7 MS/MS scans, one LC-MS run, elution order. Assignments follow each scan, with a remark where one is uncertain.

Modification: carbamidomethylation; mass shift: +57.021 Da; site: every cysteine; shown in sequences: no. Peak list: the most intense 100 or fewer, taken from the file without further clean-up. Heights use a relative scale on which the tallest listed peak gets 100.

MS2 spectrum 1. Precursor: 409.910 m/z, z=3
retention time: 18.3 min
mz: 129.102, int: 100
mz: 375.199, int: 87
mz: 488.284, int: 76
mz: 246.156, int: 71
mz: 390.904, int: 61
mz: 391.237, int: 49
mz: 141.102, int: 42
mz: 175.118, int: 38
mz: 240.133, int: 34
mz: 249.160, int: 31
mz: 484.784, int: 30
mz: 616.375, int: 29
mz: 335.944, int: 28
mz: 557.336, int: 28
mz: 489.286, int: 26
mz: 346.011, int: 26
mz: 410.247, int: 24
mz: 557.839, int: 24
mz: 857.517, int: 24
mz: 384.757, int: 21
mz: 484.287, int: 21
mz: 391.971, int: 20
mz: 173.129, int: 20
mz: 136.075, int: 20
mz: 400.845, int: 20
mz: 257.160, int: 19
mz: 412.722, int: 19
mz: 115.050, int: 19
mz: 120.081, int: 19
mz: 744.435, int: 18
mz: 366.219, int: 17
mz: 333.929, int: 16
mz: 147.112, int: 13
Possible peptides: {"K[GG]QIQKLEAR": "outside chance", "K[GG]QLQKLEAR": "outside chance", "KQIQK[GG]LEAR": "outside chance"}
Fragment ions (best match): 175.118: y(1) | 246.156: y(2) | 257.160: int(QK) | 375.199: y(3) | 484.287: b(3) | 484.784: y(8)-NH3++ | 488.284: y(4) | 489.286: y(4) 13C | 616.375: y(5) | 744.435: y(6) | 857.517: y(7)

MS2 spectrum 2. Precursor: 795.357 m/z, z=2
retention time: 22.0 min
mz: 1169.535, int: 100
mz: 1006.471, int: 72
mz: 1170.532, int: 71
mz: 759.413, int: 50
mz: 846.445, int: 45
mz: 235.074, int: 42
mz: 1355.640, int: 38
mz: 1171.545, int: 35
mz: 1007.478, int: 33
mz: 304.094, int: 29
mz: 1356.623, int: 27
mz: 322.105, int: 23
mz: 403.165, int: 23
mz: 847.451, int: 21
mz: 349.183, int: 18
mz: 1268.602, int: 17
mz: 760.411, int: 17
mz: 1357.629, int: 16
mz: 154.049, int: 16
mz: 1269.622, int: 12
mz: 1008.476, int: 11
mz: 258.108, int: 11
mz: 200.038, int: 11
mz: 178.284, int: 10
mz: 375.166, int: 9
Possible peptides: {"SM[Oxidation]SVYCSPAK[GG]SSR": "secure"}
Fragment ions: 235.074: b(2) | 258.108: b(3)-CH4SO | 304.094: b(3)-H2O | 322.105: b(3) | 349.183: y(3) | 403.165: b(4)-H2O | 759.413: y(6) | 760.411: y(6) 13C | 846.445: y(7) | 847.451: y(7) 13C | 1006.471: y(8) | 1007.478: y(8) 13C | 1008.476: y(8) 13C2 | 1169.535: y(9) | 1170.532: y(9) 13C | 1171.545: y(9) 13C2 | 1268.602: y(10) | 1355.640: y(11)

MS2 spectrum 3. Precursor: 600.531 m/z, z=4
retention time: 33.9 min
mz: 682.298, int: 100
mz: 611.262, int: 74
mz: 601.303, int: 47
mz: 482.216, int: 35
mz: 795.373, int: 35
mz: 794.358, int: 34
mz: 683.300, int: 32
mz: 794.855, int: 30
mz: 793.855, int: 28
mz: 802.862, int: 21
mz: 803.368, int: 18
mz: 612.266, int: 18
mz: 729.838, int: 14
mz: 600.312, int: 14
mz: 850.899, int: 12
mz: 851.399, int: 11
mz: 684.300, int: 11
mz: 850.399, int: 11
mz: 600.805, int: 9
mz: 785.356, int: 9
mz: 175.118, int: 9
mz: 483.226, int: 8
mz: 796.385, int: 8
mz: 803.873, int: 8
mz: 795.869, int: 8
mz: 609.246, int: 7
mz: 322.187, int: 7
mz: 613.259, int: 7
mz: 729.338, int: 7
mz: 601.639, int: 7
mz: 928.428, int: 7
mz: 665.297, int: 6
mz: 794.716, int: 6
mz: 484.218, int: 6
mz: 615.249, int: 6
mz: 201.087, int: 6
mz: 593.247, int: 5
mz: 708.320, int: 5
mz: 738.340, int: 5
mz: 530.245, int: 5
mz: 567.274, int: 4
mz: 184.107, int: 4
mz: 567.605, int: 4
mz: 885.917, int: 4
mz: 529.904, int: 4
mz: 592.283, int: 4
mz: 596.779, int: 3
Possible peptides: {"QMKEDAKGK[GG]SEEELAECFR": "outside chance", "QMKEDAK[GG]GKSEEELAECFR": "outside chance", "QMK[GG]EDAKGKSEEELAECFR": "outside chance"}
Fragment ions (best match): 175.118: y(1) | 201.087: int(AE) | 322.187: y(2) | 482.216: y(3) | 593.247: y(4)-H2O | 611.262: y(4) | 612.266: y(4) 13C | 615.249: b(5)-NH3 | 665.297: b(11)-NH3++ | 682.298: y(5) | 683.300: y(5) 13C | 684.300: y(5) 13C2 | 729.338: b(12)-H2O++ | 729.838: b(12)-NH3++ | 738.340: b(12)++ | 793.855: b(13)-H2O++ | 794.358: b(13)-NH3++ | 794.855: b(13)-NH3++ 13C | 795.373: y(6) | 802.862: b(13)++ | 803.368: b(13)++ 13C | 803.873: b(13)++ 13C2 | 850.399: b(14)-H2O++ | 850.899: b(14)-H2O++ 13C | 851.399: b(14)-H2O++ 13C2 | 885.917: b(15)-H2O++

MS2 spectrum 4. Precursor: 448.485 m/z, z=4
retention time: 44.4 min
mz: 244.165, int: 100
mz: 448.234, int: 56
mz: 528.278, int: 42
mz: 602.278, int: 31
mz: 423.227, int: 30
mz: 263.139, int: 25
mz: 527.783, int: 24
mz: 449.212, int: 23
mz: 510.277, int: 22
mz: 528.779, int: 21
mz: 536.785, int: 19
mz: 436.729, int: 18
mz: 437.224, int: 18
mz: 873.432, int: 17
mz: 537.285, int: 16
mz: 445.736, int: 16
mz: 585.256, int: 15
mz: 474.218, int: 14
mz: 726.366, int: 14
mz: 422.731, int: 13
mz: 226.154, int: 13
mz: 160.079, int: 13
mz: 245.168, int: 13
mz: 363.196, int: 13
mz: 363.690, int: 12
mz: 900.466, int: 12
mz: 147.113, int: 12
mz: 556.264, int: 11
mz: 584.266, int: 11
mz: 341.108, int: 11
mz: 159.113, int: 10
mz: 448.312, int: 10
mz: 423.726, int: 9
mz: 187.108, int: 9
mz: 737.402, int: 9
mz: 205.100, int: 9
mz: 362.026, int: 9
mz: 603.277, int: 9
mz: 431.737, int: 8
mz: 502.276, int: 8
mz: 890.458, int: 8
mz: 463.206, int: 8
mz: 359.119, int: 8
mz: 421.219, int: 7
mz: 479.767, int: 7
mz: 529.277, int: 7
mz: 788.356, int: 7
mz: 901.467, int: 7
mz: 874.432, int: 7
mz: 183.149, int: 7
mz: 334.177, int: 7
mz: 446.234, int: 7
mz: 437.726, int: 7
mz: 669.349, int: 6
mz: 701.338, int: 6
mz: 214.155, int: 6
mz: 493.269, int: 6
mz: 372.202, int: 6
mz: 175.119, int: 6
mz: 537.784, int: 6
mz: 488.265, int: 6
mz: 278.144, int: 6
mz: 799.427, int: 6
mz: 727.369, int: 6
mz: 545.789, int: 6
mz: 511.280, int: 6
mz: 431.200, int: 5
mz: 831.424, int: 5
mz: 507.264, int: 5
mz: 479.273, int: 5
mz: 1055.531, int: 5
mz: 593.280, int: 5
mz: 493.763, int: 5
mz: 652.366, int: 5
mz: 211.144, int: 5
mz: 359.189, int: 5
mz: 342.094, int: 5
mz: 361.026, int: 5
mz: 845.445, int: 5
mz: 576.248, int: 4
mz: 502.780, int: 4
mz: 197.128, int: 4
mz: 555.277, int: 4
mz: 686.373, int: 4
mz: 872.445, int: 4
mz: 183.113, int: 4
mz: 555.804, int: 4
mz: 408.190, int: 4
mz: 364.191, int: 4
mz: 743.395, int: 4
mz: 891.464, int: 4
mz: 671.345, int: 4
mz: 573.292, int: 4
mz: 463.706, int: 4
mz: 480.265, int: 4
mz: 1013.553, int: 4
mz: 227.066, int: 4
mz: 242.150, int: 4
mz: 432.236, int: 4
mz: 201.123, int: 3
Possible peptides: {"QLGHHIGFLSVQDDPK": "secure"}
Fragment ions: 147.113: y(1) | 159.113: int(SV-CO) | 183.113: int(LS-H2O) | 187.108: int(SV) | 201.123: int(LS) | 214.155: a(2) | 226.154: y(2)-H2O | 242.150: b(2) | 244.165: y(2) | 245.168: y(2) 13C | 278.144: b(5)-H2O++ | 359.119: int(QDD) | 359.189: y(3) | 363.196: b(7)-H2O++ | 363.690: b(7)-NH3++ | 364.191: b(7)-NH3++ 13C | 372.202: b(7)++ | 436.729: b(8)-H2O++ | 437.224: b(8)-NH3++ | 437.726: b(8)-NH3++ 13C | 445.736: b(8)++ | 446.234: b(8)++ 13C | 474.218: y(4) | 493.269: b(9)-H2O++ | 493.763: b(9)-NH3++ | 502.276: b(9)++ | 502.780: b(9)++ 13C | 536.785: b(10)-H2O++ | 537.285: b(10)-H2O++ 13C | 537.784: b(10)-H2O++ 13C2 | 545.789: b(10)++ | 555.277: b(5)-H2O | 556.264: b(5)-NH3 | 573.292: b(5) | 584.266: y(5)-H2O | 585.256: y(5)-NH3 | 602.278: y(5) | 603.277: y(5) 13C | 669.349: b(6)-NH3 | 686.373: b(6) | 701.338: y(6) | 726.366: b(7)-NH3 | 727.369: b(7)-NH3 13C | 743.395: b(7) | 872.445: b(8)-H2O | 873.432: b(8)-NH3 | 874.432: b(8)-NH3 13C | 890.458: b(8) | 891.464: b(8) 13C

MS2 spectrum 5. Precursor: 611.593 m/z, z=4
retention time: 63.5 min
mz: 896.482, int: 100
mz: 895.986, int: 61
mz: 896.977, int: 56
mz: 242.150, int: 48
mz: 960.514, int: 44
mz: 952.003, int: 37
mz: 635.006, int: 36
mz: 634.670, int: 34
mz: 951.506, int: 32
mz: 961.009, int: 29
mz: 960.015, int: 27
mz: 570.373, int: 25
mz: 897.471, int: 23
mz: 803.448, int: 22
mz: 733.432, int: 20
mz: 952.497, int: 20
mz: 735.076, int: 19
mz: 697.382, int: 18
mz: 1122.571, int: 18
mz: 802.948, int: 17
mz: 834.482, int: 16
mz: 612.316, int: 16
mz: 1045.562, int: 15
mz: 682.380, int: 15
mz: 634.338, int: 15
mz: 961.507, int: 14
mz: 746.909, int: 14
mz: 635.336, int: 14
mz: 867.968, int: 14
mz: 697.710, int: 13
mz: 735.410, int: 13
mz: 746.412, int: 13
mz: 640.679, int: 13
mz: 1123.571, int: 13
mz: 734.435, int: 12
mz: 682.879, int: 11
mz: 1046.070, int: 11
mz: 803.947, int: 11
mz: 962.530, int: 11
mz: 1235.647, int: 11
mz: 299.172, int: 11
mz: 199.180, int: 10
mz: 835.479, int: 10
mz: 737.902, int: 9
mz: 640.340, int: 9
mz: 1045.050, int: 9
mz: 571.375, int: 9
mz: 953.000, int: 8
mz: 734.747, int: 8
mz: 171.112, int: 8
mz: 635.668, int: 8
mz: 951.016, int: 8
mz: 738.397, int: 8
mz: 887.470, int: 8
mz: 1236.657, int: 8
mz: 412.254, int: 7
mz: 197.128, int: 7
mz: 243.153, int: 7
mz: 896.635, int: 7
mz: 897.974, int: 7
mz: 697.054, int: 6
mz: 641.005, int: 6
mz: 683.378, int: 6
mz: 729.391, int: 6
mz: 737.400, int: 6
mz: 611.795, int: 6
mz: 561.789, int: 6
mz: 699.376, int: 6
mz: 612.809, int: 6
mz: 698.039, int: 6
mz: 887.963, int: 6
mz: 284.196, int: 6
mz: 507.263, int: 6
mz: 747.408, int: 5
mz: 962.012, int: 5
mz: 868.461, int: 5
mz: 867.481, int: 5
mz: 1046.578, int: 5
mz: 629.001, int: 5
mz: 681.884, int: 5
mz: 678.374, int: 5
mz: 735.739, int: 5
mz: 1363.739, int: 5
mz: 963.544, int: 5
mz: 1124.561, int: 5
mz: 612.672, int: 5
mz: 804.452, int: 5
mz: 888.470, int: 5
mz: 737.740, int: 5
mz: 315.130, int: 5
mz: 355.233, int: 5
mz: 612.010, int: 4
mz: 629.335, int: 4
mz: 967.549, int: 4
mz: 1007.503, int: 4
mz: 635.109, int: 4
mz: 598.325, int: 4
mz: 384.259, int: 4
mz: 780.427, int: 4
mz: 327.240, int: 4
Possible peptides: {"GAILGIQGEIQKICQTYGLRPK": "secure"}
Fragment ions: 171.112: int(LG) | 242.150: b(3) | 243.153: b(3) 13C | 284.196: int(ILG) | 299.172: int(GIQ) | 315.130: int(QGE) | 327.240: a(4) | 355.233: b(4) | 384.259: a(5) | 412.254: b(5) | 561.789: y(9)++ | 570.373: y(5) | 571.375: y(5) 13C | 640.340: y(16)+++ | 640.679: y(16)+++ 13C | 682.380: y(11)++ | 682.879: y(11)++ 13C | 683.378: y(11)++ 13C2 | 697.054: y(18)+++ | 733.432: y(6) | 734.435: y(6) 13C | 734.747: y(19)+++ | 735.076: y(19)+++ 13C | 735.410: y(19)+++ 13C2 | 735.739: y(19)+++ 13C3 | 737.400: y(12)-H2O++ | 737.902: y(12)-NH3++ | 738.397: y(12)-NH3++ 13C | 746.412: y(12)++ | 746.909: y(12)++ 13C | 747.408: y(12)++ 13C2 | 802.948: y(13)++ | 803.448: y(13)++ 13C | 803.947: y(13)++ 13C2 | 804.452: y(13)++ 13C3 | 834.482: y(7) | 835.479: y(7) 13C | 867.481: y(14)++ | 887.470: y(15)-NH3++ | 895.986: y(15)++ | 896.482: y(15)++ 13C | 896.977: y(15)++ 13C2 | 897.471: y(15)++ 13C3 | 951.016: y(16)-H2O++ | 951.506: y(16)-NH3++ | 952.003: y(16)-NH3++ 13C | 952.497: y(16)-NH3++ 13C2 | 953.000: y(16)-NH3++ 13C3 | 960.015: y(16)++ | 960.514: y(16)++ 13C | 961.009: y(16)++ 13C2 | 961.507: y(16)++ 13C3 | 962.530: y(8) | 1045.050: y(18)++ | 1122.571: y(9) | 1123.571: y(9) 13C | 1235.647: y(10) | 1236.657: y(10) 13C | 1363.739: y(11)

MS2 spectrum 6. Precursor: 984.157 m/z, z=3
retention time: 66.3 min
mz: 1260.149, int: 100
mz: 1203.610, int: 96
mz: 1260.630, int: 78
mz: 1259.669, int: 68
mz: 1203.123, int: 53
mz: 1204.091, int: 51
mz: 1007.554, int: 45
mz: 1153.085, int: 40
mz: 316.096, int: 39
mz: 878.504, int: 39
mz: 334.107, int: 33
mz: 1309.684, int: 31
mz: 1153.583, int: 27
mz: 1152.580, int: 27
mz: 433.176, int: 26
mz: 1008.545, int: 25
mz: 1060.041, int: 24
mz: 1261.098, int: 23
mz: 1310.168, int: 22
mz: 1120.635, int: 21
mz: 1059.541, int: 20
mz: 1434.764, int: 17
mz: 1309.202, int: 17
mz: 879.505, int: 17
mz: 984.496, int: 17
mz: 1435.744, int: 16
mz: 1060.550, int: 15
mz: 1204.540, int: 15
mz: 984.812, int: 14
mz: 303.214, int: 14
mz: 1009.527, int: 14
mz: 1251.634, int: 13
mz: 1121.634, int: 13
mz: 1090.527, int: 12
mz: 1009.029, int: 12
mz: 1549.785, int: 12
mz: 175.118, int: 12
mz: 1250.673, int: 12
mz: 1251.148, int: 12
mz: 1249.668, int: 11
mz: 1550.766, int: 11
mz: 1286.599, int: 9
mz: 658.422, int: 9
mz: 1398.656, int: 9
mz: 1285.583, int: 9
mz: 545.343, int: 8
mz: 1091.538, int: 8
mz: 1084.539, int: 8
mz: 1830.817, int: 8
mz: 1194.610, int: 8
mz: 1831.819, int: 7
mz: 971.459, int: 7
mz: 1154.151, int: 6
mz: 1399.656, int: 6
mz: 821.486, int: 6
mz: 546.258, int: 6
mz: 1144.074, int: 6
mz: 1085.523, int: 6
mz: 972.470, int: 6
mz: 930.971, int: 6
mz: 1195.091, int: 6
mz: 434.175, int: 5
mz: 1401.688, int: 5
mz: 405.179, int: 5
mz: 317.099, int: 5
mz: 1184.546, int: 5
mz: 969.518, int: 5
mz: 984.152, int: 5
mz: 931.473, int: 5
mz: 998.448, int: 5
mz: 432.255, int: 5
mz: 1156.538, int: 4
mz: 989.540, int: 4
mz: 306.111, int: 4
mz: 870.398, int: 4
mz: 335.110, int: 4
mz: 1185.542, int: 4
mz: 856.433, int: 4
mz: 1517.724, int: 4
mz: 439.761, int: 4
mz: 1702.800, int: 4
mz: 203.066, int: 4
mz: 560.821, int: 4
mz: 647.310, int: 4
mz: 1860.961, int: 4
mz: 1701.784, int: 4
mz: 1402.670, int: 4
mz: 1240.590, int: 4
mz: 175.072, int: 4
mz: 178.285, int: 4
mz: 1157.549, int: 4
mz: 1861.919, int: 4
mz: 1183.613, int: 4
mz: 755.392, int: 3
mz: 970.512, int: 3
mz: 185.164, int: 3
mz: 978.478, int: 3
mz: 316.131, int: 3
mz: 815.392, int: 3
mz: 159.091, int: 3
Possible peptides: {"DSMVLTWTRPVDDGGAEIEGYILEKR": "secure"}
Fragment ions: 159.091: imm W | 175.072: a(2) | 175.118: y(1) | 203.066: b(2) | 303.214: y(2) | 306.111: a(3) | 316.096: b(3)-H2O | 317.099: b(3)-H2O 13C | 334.107: b(3) | 335.110: b(3) 13C | 405.179: a(4) | 432.255: y(3) | 433.176: b(4) | 439.761: y(7)++ | 545.343: y(4) | 546.258: b(5) | 560.821: y(9)++ | 647.310: b(6) | 658.422: y(5) | 821.486: y(6) | 878.504: y(7) | 879.505: y(7) 13C | 930.971: y(17)++ | 931.473: y(17)++ 13C | 978.478: prec-NH3+++ | 984.152: prec+++ | 989.540: y(8)-H2O | 1007.554: y(8) | 1009.029: y(18)++ | 1009.527: y(18)++ 13C | 1059.541: y(19)++ | 1060.041: y(19)++ 13C | 1060.550: y(19)++ 13C2 | 1090.527: b(9) | 1091.538: b(9) 13C | 1120.635: y(9) | 1121.634: y(9) 13C | 1144.074: y(20)-NH3++ | 1152.580: y(20)++ | 1153.085: y(20)++ 13C | 1153.583: y(20)++ 13C2 | 1194.610: y(21)-NH3++ | 1203.123: y(21)++ | 1249.668: y(10) | 1250.673: y(10) 13C | 1251.148: y(22)-NH3++ | 1259.669: y(22)++ | 1309.202: y(23)++ | 1401.688: b(12) | 1434.764: y(13) | 1549.785: y(14) | 1701.784: b(16) | 1702.800: b(16) 13C | 1830.817: b(17) | 1831.819: b(17) 13C | 1860.961: y(17)

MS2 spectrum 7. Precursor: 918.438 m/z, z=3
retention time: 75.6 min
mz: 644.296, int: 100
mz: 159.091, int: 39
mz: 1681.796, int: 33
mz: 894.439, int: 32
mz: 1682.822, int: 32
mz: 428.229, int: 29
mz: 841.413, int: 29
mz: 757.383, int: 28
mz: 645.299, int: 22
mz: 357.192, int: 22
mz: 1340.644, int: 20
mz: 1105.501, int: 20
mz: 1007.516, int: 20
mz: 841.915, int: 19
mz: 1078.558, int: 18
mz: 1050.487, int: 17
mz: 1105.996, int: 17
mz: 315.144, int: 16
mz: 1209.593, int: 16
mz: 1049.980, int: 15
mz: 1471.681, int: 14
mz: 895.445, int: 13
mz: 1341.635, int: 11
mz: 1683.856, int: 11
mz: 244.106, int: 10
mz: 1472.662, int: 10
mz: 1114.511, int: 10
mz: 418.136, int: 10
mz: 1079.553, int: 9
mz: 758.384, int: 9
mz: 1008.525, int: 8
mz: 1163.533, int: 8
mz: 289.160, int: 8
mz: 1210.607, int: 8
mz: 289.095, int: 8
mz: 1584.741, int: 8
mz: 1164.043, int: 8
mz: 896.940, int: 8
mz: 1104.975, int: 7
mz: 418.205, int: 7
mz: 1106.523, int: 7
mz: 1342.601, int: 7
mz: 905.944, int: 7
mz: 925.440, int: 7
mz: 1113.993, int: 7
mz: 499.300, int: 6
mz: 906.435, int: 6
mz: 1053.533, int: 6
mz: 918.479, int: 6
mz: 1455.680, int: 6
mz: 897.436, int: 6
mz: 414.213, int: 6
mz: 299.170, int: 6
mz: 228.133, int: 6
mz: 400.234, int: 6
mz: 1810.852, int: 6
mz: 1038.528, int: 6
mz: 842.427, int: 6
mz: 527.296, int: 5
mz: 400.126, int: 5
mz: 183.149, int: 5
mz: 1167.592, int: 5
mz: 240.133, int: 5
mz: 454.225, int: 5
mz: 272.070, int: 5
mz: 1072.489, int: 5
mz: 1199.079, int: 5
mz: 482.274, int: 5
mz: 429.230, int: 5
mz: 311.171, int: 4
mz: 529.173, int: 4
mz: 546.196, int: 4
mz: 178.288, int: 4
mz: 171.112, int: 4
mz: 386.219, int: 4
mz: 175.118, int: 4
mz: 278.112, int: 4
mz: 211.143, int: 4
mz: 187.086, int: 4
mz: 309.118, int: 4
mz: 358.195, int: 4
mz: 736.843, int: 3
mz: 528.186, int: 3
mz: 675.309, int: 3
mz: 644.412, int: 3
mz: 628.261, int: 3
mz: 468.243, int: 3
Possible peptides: {"LGWAVQCQEPLMMMALHIPEENR": "secure"}
Fragment ions: 159.091: imm W | 171.112: b(2) | 175.118: y(1) | 183.149: int(PL-CO) | 211.143: int(PL) | 228.133: int(VQ) | 244.106: int(GW) | 289.095: int(QC) | 289.160: y(2) | 299.170: int(AVQ) | 315.144: int(GWA) | 357.192: b(3) | 358.195: b(3) 13C | 400.126: int(CQE-H2O) | 400.234: a(4) | 414.213: int(GWAV) | 418.136: int(CQE) | 418.205: y(3) | 428.229: b(4) | 429.230: b(4) 13C | 468.243: int(QEPL) | 499.300: a(5) | 527.296: b(5) | 546.196: int(QCQE) | 644.296: y(5) | 645.299: y(5) 13C | 757.383: y(6) | 758.384: y(6) 13C | 841.413: y(14)++ | 841.915: y(14)++ 13C | 894.439: y(7) | 895.445: y(7) 13C | 896.940: y(15)-H2O++ | 897.436: y(15)-H2O++ 13C | 905.944: y(15)++ | 925.440: b(8)-H2O | 1007.516: y(8) | 1008.525: y(8) 13C | 1049.980: y(17)++ | 1050.487: y(17)++ 13C | 1072.489: b(9) | 1078.558: y(9) | 1079.553: y(9) 13C | 1105.501: y(18)-NH3++ | 1105.996: y(18)-NH3++ 13C | 1113.993: y(18)++ | 1163.533: y(19)++ | 1164.043: y(19)++ 13C | 1199.079: y(20)++ | 1209.593: y(10) | 1340.644: y(11) | 1471.681: y(12) | 1584.741: y(13) | 1681.796: y(14) | 1810.852: y(15)

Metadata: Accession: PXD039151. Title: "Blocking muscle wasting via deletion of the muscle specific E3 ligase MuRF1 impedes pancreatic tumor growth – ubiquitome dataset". Sample origin: Mus musculus. Recorded for this sample: material: tibialis anterior muscle (pooled); extract: diGly (K-ε-GG) ubiquitin remnant peptide enrichment. Digestion of the proteins employed trypsin. Fragmentation: HCD; instrument: Orbitrap Fusion Lumos.